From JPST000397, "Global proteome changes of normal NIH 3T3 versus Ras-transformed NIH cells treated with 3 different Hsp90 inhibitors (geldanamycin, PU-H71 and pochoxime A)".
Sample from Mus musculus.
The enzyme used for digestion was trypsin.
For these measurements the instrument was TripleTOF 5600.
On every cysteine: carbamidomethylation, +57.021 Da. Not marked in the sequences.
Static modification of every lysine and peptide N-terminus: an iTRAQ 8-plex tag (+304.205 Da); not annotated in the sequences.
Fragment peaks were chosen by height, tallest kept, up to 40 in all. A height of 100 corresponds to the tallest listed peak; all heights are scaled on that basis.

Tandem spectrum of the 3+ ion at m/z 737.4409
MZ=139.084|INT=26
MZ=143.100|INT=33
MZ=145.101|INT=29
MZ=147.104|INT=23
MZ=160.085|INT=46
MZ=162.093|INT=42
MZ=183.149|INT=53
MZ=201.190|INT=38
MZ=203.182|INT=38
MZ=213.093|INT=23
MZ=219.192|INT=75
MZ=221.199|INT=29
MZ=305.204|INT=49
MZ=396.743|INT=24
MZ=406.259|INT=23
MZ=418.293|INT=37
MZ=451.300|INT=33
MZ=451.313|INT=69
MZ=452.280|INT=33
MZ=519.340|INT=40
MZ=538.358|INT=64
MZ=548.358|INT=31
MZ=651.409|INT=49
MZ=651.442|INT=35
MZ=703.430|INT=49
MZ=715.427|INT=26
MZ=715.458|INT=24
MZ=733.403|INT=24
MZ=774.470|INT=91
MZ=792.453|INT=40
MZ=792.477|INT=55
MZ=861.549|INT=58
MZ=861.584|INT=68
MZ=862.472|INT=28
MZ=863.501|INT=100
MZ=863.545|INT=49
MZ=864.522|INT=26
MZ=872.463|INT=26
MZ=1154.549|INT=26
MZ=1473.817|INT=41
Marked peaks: 863.501 b6, 774.470 b5-H2O, 451.313 y1, 861.584 y5, 538.358 y2, 792.477 b5, 703.430 b4-H2O, 519.340 b2, 651.442 y3, 406.259 b1
Possible identities:
1. TLTTAAVSTAQPILSK (very strong, 99%)
Theoretical neutral mass: 2209.3143 Da
Mass error: -6.1 ppm
Bond coverage: 8 of 15
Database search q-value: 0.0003
From protein: Perilipin-3 (Plin3, Q9DBG5)
Neutral mass: 2209.301 Da